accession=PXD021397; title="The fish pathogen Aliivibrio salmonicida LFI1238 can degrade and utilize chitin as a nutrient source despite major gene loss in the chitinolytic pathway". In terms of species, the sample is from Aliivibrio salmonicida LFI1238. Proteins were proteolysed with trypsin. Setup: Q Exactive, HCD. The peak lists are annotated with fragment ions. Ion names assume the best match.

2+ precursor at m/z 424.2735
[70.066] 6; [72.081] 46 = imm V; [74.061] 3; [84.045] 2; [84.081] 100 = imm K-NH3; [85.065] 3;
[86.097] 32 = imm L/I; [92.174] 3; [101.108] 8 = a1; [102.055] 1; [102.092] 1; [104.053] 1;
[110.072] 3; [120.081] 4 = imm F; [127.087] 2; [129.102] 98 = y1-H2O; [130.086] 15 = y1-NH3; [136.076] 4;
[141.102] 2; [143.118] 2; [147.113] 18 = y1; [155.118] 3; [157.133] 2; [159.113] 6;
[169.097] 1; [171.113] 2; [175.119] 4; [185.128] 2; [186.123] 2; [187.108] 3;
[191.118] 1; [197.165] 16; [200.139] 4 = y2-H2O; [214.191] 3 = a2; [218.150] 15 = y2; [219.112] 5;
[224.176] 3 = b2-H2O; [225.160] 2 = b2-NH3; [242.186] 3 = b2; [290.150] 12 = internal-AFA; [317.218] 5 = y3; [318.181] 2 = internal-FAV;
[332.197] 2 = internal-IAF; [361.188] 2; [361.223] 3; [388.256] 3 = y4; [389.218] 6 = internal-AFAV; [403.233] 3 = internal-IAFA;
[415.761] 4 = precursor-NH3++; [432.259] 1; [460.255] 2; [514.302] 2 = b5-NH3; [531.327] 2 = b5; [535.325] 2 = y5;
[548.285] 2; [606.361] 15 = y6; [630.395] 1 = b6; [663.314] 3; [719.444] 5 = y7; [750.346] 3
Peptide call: KIAFAVAK
Estimated probability: 0.99
Alternative assignments: -
PTMs: none
Elemental formula: C41H70N10O9
Calculated monoisotopic mass: 846.5327 Da
Error: -0.3 ppm
Explained intensity: 81%
Bonds covered: 7 of 7
From protein: NAD-dependent malic enzyme (maeA, B6EK11)
Protein positions: 518-525
Taxon: Aliivibrio salmonicida
Observed mass: 846.532 Da
Stretches of unproven order: none